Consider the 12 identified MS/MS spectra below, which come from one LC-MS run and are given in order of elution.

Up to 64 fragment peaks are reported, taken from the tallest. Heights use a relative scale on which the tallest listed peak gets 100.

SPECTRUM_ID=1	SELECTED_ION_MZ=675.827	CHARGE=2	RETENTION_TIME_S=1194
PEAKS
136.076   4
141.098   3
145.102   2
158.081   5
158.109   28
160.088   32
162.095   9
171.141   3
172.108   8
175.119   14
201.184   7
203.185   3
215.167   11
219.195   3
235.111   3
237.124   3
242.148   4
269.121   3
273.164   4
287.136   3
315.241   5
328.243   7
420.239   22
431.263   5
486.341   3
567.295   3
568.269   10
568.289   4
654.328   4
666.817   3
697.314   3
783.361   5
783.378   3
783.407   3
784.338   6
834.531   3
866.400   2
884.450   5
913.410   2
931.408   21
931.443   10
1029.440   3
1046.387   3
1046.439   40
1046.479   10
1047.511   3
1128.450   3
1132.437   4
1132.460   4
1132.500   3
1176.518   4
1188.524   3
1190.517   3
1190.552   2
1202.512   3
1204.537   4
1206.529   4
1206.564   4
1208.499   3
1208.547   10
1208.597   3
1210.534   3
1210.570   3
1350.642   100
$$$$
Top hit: (itraq8)-DFSETYER
Estimated probability: 0.99
Competing matches: none
Calculated monoisotopic mass: 1349.6406 Da; Explained intensity: 41%; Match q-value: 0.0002; Order not shown by the fragments: T5-Y6
Identified fragments:
136.076	imm. Y
175.119	y1
287.136	y2-NH3
420.239	b1
567.295	b2
568.269	y4
654.328	b3
666.817	precursor-H2O++
697.314	y5
783.378	b4
784.338	y6
866.400	b5-H2O
913.410	y7-H2O
931.408	y7
1047.511	b6
1176.518	b7
1350.642	precursor

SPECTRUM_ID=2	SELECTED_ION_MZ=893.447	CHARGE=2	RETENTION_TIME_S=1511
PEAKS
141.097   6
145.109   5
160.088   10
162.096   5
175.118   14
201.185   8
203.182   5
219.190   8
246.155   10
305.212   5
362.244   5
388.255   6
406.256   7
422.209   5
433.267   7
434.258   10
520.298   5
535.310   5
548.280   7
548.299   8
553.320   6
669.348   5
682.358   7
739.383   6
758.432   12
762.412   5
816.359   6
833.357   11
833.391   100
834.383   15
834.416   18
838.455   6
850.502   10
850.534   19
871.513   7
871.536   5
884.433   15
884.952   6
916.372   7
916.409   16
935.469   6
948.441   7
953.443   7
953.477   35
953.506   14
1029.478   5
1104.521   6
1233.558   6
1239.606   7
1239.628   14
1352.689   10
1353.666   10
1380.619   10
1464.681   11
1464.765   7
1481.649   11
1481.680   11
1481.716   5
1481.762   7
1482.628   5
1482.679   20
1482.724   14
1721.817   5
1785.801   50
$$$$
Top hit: (itraq8)-TFEGVDPQNTSMR
Estimated probability: 0.90
Competing matches: none
Calculated monoisotopic mass: 1784.8670 Da; Explained intensity: 35%; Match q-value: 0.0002; Order not shown by the fragments: P7-M12
Identified fragments:
175.118	y1
305.212	whole tag
406.256	b1
535.310	b2-H2O
553.320	b2
682.358	b3
739.383	b4
816.359	y7-NH3
833.391	y7
838.455	b5
884.433	precursor-H2O++
935.469	b6-H2O
953.477	b6
1029.478	y9-H2O
1104.521	y10
1233.558	y11
1380.619	y12

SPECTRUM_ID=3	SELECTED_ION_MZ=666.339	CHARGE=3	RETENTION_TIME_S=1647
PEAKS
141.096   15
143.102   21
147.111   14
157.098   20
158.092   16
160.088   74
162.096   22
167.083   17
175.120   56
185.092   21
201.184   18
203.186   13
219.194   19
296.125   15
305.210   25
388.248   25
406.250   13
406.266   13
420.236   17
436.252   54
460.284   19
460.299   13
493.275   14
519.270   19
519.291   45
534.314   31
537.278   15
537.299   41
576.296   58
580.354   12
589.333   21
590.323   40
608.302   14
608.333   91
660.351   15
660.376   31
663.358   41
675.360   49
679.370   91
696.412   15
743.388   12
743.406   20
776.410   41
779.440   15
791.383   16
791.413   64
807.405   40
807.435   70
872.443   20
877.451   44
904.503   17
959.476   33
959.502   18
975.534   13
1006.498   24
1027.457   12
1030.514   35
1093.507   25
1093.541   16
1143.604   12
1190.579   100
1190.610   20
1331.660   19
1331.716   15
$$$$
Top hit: (itraq8)-MTAAQPSETTVGNMVR
Estimated probability: 0.99
Competing matches: none
Calculated monoisotopic mass: 1996.0025 Da; Explained intensity: 53%; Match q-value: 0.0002; Order not shown by the fragments: N13-V15
Identified fragments:
157.098	internal-VG
158.092	y1-NH3
167.083	internal-PS-H2O
175.120	y1
185.092	internal-PS
305.210	whole tag
436.252	b1
519.270	y4
519.291	b2-H2O
537.299	b2
576.296	y5
580.354	a3
590.323	b3-H2O
608.333	b3
675.360	y6
679.370	b4
776.410	y7
779.440	a5
807.435	b5
877.451	y8
904.503	b6
1006.498	y9
1093.541	y10
1190.579	y11

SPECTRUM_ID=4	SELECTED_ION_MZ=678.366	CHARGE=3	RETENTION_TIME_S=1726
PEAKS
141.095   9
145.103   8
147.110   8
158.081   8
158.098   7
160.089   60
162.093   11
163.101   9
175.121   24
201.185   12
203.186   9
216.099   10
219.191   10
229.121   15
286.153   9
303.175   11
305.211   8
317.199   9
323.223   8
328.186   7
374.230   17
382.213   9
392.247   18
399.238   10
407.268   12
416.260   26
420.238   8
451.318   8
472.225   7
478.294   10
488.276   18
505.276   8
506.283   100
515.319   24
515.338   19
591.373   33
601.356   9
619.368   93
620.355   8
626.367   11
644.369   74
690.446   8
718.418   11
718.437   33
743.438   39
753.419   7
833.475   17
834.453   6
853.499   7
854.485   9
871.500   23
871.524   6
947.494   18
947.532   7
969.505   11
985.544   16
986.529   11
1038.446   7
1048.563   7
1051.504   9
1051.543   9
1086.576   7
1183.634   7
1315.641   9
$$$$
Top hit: (itraq8)-SNLVDNTNQVEVLQR
Estimated probability: 0.99
Competing matches: none
Calculated monoisotopic mass: 2032.0856 Da; Explained intensity: 65%; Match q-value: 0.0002; Order not shown by the fragments: none
Identified fragments:
175.121	y1
216.099	internal-NT
286.153	y2-NH3
303.175	y2
305.211	whole tag
328.186	internal-LVD
392.247	b1
399.238	y3-NH3
416.260	y3
478.294	a2
488.276	b2-H2O
506.283	b2
515.338	y4
591.373	a3
601.356	b3-H2O
619.368	b3
626.367	y5-H2O
644.369	y5
690.446	a4
718.437	b4
743.438	y6
833.475	b5
853.499	y7-H2O
854.485	y7-NH3
871.500	y7
947.494	b6
985.544	y8
1048.563	b7
1086.576	y9
1315.641	y11

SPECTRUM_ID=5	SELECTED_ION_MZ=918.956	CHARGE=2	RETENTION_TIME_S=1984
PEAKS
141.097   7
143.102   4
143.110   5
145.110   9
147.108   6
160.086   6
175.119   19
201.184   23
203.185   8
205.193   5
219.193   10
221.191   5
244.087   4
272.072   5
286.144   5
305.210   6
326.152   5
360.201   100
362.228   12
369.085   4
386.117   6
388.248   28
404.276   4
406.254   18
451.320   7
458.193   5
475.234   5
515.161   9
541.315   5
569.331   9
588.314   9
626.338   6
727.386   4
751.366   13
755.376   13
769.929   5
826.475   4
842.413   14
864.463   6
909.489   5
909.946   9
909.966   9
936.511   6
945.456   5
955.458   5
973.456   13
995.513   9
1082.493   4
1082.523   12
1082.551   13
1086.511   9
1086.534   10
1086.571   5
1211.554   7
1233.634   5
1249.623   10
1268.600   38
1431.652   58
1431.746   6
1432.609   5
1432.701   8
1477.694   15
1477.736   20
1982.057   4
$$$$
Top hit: (itraq8)-TYGESMLYLDGQR
Estimated probability: 0.99
Competing matches: none
Calculated monoisotopic mass: 1835.9031 Da; Explained intensity: 58%; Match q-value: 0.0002; Order not shown by the fragments: G11-Q12
Identified fragments:
175.119	y1
305.210	whole tag
360.201	y3
406.254	b1
458.193	y4-NH3
475.234	y4
569.331	b2
588.314	y5
626.338	b3
751.366	y6
755.376	b4
842.413	b5
864.463	y7
909.946	precursor-H2O++
955.458	b6-H2O
973.456	b6
995.513	y8
1082.523	y9
1086.534	b7
1211.554	y10
1249.623	b8
1268.600	y11
1431.652	y12
1477.736	b10

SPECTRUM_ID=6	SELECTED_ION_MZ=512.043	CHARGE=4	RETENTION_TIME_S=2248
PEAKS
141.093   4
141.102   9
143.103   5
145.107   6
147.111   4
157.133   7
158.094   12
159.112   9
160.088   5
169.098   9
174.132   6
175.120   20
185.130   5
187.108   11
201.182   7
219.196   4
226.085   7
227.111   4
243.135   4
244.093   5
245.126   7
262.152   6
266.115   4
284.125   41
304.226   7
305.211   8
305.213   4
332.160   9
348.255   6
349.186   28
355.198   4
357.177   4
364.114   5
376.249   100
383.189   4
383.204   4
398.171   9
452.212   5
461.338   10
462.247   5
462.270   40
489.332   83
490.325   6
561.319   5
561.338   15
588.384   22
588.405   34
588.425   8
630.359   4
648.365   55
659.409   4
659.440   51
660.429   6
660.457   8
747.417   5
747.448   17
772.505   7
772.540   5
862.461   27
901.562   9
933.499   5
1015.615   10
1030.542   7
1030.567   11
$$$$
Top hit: (itraq8)-AIVAIENPADVSVISSR
Estimated probability: 0.99
Competing matches: none
Calculated monoisotopic mass: 2044.1471 Da; Explained intensity: 79%; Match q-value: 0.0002; Order not shown by the fragments: I5-E6
Identified fragments:
141.102	internal-PA-CO
157.133	internal-AI-CO
158.094	y1-NH3
159.112	internal-VS-CO
169.098	internal-PA
175.120	y1
185.130	internal-AI
187.108	internal-VS
226.085	internal-EN-H2O
243.135	internal-IE
244.093	internal-EN
245.126	y2-NH3
262.152	y2
284.125	internal-PAD
305.213	whole tag
332.160	y3-NH3
348.255	a1
349.186	y3
357.177	internal-IEN
376.249	b1
398.171	internal-NPAD
461.338	a2
462.270	y4
489.332	b2
561.338	y5
588.405	b3
630.359	y6-H2O
648.365	y6
659.440	b4
747.448	y7
862.461	y8
901.562	b6
933.499	y9
1015.615	b7
1030.542	y10

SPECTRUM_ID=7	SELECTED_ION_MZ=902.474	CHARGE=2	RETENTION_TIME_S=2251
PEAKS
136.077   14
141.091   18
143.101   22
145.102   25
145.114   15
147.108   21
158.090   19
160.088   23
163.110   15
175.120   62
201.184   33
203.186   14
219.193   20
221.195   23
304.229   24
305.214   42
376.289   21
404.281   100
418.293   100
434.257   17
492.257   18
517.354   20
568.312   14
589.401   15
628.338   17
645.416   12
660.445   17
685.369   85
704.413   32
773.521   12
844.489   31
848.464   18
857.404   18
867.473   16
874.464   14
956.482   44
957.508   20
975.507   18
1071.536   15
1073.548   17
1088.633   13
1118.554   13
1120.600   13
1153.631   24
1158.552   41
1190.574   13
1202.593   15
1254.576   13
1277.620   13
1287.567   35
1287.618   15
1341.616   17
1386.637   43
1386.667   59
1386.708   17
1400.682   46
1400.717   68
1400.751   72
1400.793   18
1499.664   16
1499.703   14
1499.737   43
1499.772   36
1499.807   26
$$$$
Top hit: (itraq8)-IVESDVGDSFYIR
Estimated probability: 0.99
Competing matches: none
Calculated monoisotopic mass: 1802.9357 Da; Explained intensity: 30%; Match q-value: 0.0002; Order not shown by the fragments: S4-D5, G7-D8, S9-I12
Identified fragments:
136.077	imm. Y
158.090	y1-NH3
175.120	y1
305.214	whole tag
418.293	b1
685.369	y5
848.464	b5
857.404	y7
956.482	y8
1158.552	y10
1287.567	y11
1386.667	y12

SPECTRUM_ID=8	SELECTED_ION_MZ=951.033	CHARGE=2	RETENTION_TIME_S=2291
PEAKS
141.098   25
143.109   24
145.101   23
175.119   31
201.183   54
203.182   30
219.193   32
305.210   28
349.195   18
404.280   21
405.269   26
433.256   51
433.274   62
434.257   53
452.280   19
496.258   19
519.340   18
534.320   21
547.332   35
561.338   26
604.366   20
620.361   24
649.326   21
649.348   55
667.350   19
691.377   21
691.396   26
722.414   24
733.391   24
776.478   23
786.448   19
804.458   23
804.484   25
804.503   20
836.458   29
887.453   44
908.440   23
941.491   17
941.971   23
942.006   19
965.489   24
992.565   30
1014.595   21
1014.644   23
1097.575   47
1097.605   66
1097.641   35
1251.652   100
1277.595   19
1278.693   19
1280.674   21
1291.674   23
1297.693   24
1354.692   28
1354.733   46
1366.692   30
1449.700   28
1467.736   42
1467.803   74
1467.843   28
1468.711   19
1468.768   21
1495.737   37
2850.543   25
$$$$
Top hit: (itraq8)-ELGSLPLPLSASEQR
Estimated probability: 0.99
Competing matches: none
Calculated monoisotopic mass: 1900.0572 Da; Explained intensity: 31%; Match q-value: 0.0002; Order not shown by the fragments: P6-L7, P8-Q14
Identified fragments:
175.119	y1
305.210	whole tag
434.257	b1
519.340	a2
547.332	b2
604.366	b3
649.348	y12++
691.396	b4
776.478	a5
804.484	b5
887.453	y8
1014.595	b7
1097.605	y10
1280.674	y12-NH3
1297.693	y12
1354.733	y13
1467.803	y14

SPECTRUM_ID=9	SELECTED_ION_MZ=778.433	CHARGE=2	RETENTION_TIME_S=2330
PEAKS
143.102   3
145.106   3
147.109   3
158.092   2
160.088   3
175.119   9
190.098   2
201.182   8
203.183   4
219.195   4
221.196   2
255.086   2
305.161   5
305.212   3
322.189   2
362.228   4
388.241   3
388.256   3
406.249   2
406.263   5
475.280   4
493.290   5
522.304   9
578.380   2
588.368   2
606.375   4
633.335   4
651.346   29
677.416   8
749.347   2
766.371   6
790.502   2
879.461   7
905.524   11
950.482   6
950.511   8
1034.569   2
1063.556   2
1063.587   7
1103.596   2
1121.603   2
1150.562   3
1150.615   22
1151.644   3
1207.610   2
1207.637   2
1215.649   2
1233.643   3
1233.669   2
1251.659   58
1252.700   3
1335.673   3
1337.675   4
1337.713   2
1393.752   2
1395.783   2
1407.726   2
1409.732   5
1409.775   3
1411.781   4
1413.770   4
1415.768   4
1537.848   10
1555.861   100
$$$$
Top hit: (itraq8)-TSLALDESLFR
Estimated probability: 0.99
Competing matches: none
Calculated monoisotopic mass: 1554.8560 Da; Explained intensity: 60%; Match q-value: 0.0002; Order not shown by the fragments: none
Identified fragments:
158.092	y1-NH3
175.119	y1
305.161	y2-NH3
305.212	whole tag
322.189	y2
406.263	b1
475.280	b2-H2O
493.290	b2
522.304	y4
578.380	a3
588.368	b3-H2O
606.375	b3
633.335	y5-H2O
651.346	y5
677.416	b4
749.347	y6-NH3
766.371	y6
790.502	b5
879.461	y7
905.524	b6
950.482	y8
1034.569	b7
1063.587	y9
1103.596	b8-H2O
1121.603	b8
1150.615	y10
1555.861	precursor

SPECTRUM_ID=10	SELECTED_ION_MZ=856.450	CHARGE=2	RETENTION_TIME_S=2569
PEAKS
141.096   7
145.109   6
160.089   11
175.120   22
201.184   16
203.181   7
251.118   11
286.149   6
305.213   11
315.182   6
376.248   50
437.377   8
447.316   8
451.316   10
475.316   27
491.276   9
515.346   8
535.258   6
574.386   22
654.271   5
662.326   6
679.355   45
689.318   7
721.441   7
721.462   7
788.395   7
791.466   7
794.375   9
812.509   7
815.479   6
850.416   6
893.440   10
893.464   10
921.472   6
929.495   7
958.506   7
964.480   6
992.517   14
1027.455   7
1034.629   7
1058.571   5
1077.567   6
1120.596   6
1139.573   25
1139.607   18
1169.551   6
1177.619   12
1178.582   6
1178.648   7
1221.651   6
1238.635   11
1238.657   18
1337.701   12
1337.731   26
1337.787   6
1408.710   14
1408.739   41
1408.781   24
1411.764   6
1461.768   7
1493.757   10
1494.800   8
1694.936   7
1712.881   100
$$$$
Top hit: (itraq8)-ADTLTDEINFLR
Estimated probability: 0.90
Competing matches: none
Calculated monoisotopic mass: 1710.9095 Da; Explained intensity: 13%; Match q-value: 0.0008; Order not shown by the fragments: L4-D6, E7-L11
Identified fragments:
175.120	y1
305.213	whole tag
376.248	b1
491.276	b2
921.472	b6
1120.596	y9
1221.651	y10
Apparently also in the isolation window: (itraq8)-AVVFVVDSAAFQR [z=2] - b2 475.316, b3 574.386, y6 679.355, y7 794.375, y8 893.440, y9 992.517, y11 1238.657

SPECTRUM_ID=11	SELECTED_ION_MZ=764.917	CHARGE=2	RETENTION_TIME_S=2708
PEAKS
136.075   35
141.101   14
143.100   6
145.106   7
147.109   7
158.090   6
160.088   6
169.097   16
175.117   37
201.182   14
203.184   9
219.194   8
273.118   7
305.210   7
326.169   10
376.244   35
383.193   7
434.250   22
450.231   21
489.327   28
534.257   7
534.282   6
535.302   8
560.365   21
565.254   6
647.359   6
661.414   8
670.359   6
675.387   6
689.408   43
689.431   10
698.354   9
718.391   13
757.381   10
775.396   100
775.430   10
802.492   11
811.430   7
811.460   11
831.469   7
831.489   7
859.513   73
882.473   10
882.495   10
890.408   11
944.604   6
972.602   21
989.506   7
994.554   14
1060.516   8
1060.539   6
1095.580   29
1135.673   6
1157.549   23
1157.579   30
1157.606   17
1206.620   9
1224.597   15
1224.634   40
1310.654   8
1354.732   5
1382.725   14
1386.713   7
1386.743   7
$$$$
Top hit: (itraq8)-ETYLAILMDR
Estimated probability: 0.99
Competing matches: none
Calculated monoisotopic mass: 1527.8274 Da; Explained intensity: 23%; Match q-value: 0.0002; Order not shown by the fragments: I6-D9
Identified fragments:
136.075	imm. Y
158.090	y1-NH3
175.117	y1
273.118	y2-NH3
305.210	whole tag
434.250	b1
535.302	b2
647.359	y5
670.359	a3
698.354	b3
718.391	y6
811.460	b4
831.469	y7
882.495	b5
994.554	y8
1095.580	y9
1354.732	b9

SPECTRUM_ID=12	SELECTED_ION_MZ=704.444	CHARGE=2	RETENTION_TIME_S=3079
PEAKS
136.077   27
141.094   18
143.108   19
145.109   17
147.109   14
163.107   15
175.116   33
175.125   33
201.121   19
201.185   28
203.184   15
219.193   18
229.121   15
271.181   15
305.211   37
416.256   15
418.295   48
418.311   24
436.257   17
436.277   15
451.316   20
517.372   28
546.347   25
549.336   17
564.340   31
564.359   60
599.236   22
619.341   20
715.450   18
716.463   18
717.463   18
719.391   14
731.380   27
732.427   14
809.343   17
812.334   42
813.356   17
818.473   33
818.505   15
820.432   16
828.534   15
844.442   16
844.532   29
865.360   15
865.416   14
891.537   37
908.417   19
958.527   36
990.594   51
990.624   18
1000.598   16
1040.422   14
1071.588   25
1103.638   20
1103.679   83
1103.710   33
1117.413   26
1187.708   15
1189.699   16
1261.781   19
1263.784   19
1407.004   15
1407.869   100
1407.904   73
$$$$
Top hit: (itraq8)-LVVLDYIIR
Estimated probability: 0.98
Competing matches: none
Calculated monoisotopic mass: 1406.8804 Da; Explained intensity: 22%; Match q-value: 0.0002; Order not shown by the fragments: V3-D5, Y6-I8
Identified fragments:
136.077	imm. Y
175.116	y1
271.181	y2-NH3
305.211	whole tag
418.295	b1
517.372	b2
564.359	y4
844.532	b5
891.537	y7
990.594	y8

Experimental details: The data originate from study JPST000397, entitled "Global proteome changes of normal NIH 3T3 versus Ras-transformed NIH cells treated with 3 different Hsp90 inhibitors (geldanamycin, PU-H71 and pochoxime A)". Sampled organism(s): Mus musculus. The digestion used trypsin. Data acquired on TripleTOF 5600.